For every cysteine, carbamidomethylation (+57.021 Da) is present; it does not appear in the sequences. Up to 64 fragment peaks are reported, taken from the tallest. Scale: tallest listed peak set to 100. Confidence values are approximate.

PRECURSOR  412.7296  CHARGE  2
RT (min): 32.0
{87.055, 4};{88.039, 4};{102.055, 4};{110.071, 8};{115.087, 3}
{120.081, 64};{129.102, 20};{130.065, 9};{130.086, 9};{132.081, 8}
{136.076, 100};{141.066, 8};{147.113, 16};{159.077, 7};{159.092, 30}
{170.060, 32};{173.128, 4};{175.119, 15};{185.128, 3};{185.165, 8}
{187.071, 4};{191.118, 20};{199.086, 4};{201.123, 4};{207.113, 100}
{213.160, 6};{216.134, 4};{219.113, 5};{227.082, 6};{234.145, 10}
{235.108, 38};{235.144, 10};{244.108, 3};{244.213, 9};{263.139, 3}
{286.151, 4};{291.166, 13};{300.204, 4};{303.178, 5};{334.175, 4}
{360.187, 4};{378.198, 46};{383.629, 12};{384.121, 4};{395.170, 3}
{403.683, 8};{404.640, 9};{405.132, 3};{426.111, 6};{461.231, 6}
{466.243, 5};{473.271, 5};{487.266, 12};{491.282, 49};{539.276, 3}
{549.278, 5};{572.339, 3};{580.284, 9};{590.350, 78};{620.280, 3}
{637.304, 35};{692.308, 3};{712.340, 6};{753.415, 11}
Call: AYVLSGSK
Confidence: 99%
Modified residues: none
Precursor error: +0.8 ppm
Cleavages seen: 7 of 7
Protein: Protein transport protein SEC23 (EHI_175480, A0A8U0WPJ2)
Location: 170-177
Measured neutral mass: 823.445 Da
Annotation: {"y1+": 147.11, "y2+": 234.15, "y3+": 291.17, "y4+": 378.20, "y5+": 491.28, "y6+": 590.35, "y7+": 753.42, "b2+": 235.11, "b3+": 334.18, "y1-H2O+": 129.10, "y1-NH3+": 130.09, "y2-H2O+": 216.13, "y4-H2O+": 360.19, "y5-H2O+": 473.27, "y6-H2O+": 572.34, "a2+": 207.11, "int LS-CO": 173.13, "int VL-CO": 185.17, "int LS": 201.12, "int VL": 213.16, "int YV-CO": 235.14, "int YV": 263.14, "Y immonium": 136.08}

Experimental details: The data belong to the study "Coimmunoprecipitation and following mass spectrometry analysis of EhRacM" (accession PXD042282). Origin (species): Entamoeba histolytica HM-1:IMSS. Recorded for this sample: strain: HM-1:IMSS; material: trophozoites; genotype: empty vector (pEhEx-HA mock); treatment: DSP crosslinking; medium: BIS medium; extract: anti-HA co-immunoprecipitation eluate. Digest: trypsin. MS used: Orbitrap Fusion Lumos.